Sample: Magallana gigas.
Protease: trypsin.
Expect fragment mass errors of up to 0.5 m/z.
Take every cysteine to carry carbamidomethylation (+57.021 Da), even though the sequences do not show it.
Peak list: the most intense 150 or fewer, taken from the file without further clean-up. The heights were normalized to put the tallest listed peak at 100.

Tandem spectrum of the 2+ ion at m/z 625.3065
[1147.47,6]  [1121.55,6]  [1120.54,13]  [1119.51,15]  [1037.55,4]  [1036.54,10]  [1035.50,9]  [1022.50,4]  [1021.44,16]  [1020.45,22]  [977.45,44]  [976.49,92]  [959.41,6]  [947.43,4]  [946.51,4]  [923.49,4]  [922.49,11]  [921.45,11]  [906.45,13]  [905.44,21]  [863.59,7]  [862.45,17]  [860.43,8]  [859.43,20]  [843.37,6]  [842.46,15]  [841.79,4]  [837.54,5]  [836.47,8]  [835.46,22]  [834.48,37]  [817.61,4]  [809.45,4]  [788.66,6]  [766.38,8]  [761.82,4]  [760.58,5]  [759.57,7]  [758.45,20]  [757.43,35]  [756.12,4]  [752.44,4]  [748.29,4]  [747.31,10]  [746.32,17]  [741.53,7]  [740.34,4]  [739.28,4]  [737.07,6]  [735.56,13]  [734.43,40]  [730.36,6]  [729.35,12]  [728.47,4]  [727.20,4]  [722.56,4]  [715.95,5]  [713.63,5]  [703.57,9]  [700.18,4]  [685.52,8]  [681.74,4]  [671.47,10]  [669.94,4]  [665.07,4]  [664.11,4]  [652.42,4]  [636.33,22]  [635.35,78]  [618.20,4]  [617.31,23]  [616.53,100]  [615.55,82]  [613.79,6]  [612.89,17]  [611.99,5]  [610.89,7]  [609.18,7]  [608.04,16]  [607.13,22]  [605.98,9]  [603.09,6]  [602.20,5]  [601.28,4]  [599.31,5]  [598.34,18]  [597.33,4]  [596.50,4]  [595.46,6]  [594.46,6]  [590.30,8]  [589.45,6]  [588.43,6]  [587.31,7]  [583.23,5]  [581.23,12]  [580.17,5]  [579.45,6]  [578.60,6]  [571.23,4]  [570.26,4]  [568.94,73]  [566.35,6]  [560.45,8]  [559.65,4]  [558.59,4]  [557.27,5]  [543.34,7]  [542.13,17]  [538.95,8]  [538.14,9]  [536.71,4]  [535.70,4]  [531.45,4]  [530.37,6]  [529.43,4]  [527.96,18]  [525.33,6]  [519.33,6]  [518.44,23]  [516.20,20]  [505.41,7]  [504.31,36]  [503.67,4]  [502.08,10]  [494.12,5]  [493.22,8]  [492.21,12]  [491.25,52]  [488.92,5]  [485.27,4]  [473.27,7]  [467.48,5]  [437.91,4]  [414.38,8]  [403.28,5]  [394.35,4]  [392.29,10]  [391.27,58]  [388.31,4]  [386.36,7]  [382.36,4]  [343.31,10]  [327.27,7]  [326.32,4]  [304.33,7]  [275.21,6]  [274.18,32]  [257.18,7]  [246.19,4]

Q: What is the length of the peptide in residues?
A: The peptide has 10 residues.

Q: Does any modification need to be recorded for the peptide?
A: The answer is no.

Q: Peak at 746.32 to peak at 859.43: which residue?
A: Delta = 113.11; match: leucine or isoleucine (L/I) (residue mass 113.08).

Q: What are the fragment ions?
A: y3 (391.27), y4 (504.31), y5 (635.35), y6 (734.43), y7 (862.45), y8 (976.49), y9²⁺ (568.94), b2 (274.18), b4 (516.20), b6 (746.32), b7 (859.43), b8 (946.51), y9-NH3 (1119.51), b5-H2O (597.33), b5-NH3 (598.34), b6-NH3 (729.35), b7-NH3 (842.46), a2 (246.19), p-H2O²⁺ (616.53), y3 iso1 (392.29), y4 iso1 (505.41), b5-NH3 iso1 (599.31), y5 iso1 (636.33), b6-NH3 iso1 (730.36), y6 iso1 (735.56), b6 iso1 (747.31), b7-NH3 iso1 (843.37), b7 iso1 (860.43), y7 iso1 (863.59), y8 iso1 (977.45), y9-NH3 iso1 (1120.54)

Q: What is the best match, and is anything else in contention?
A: ICNQVMLSER
Confidence: very high

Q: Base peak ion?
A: The peak at m/z 616.53 belongs to p-H2O²⁺, i.e. the whole peptide after loss of water.

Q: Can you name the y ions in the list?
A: y3, y4, y5, y6, y7, y8 and y9.

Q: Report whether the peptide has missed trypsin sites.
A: Zero missed sites.